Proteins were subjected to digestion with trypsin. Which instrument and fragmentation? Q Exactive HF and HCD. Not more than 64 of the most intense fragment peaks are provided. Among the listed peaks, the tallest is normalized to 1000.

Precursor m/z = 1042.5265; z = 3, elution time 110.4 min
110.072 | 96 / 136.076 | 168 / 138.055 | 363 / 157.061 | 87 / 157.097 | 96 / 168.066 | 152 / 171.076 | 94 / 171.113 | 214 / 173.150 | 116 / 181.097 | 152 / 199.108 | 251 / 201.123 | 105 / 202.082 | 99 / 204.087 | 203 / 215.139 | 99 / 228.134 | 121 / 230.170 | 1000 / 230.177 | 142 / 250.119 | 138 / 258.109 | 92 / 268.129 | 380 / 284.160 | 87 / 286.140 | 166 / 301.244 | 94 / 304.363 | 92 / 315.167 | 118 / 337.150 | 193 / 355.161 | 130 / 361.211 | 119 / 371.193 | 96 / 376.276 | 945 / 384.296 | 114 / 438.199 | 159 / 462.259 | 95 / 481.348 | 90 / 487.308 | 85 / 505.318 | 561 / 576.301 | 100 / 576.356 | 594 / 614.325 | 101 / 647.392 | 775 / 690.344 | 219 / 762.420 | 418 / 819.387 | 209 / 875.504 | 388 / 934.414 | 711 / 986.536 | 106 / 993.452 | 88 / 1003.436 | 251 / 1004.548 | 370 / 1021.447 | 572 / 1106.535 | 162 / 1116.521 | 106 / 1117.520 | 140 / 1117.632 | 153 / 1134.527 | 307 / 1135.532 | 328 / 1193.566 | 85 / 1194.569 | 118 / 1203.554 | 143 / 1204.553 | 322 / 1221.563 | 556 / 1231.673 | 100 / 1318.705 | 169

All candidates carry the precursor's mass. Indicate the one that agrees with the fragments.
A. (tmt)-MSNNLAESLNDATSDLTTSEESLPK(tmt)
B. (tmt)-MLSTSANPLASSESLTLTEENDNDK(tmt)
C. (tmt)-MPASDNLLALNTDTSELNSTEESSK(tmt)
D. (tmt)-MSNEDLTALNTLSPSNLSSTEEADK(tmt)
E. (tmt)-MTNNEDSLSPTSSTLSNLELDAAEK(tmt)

Answer: E
The b and y ion matches total 2 for A, 3 for B, 2 for C, 2 for D and 19 for E.

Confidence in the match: near certain, 99%
Ion assignments: 376.276 [y1] | 505.318 [y2] | 576.356 [y3] | 647.392 [y4] | 762.420 [y5] | 875.504 [y6] | 1004.548 [y7] | 1117.632 [y8] | 1231.673 [y9] | 1318.705 [y10] | 361.211 [b1] | 462.259 [b2] | 576.301 [b3] | 690.344 [b4] | 819.387 [b5] | 934.414 [b6] | 1021.447 [b7] | 1134.527 [b8] | 1221.563 [b9] | 487.308 [y2-H2O] | 986.536 [y7-H2O] | 1003.436 [b7-H2O] | 1116.521 [b8-H2O] | 1203.554 [b9-H2O] | 993.452 [a7] | 1106.535 [a8] | 1193.566 [a9] | 171.113 [internal PT-CO] | 181.097 [internal PT-H2O] | 199.108 [internal PT] | 201.123 [internal SL] | 202.082 [internal SN] | 215.139 [internal TL] | 228.134 [internal NL] | 258.109 [internal DAA] | 268.129 [internal SPT-H2O] | 286.140 [internal SPT] | 315.167 [internal LSN] | 371.193 [internal LDAA] | 230.170 [tag ion] | 1117.520 [b8-H2O isotope] | 1135.532 [b8 isotope] | 1194.569 [a9 isotope]